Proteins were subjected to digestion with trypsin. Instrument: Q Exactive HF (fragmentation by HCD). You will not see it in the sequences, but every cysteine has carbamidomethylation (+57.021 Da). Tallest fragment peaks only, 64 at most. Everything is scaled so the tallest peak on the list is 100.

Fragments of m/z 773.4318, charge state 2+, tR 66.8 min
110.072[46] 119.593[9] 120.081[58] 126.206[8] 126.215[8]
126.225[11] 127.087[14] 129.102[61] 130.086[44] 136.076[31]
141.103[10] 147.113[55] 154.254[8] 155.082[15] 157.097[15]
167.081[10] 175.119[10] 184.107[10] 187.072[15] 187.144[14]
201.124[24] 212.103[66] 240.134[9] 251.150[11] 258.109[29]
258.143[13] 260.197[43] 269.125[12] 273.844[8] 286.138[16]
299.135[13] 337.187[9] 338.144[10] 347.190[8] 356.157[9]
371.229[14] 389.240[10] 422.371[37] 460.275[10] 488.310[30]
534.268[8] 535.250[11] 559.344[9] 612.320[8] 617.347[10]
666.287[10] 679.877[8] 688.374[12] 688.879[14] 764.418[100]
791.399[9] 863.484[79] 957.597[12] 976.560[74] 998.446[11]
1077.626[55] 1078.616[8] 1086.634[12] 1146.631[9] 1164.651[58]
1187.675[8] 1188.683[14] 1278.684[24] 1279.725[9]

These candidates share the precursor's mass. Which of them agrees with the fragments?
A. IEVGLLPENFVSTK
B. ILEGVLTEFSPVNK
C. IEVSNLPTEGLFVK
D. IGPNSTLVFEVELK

Option D, IGPNSTLVFEVELK.

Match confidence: 99%
Ions assigned: imm. F (120.08); int GP-CO (127.09); y1-H2O+ (129.10); y1-NH3+ (130.09); y1+ (147.11); int GP (155.08); int PN-CO (184.11); int PN (212.10); y2+ (260.20); int GPN (269.13); int PNS (299.14); int GPNS (356.16); y3-H2O+ (371.23); y3+ (389.24); y4+ (488.31); y5+ (617.35); y12-NH3++ (679.88); y12++ (688.37); y12++ iso1 (688.88); y6+ (764.42); y7+ (863.48); y8+ (976.56); y9+ (1077.63); y10-H2O+ (1146.63); y10+ (1164.65); y11+ (1278.68)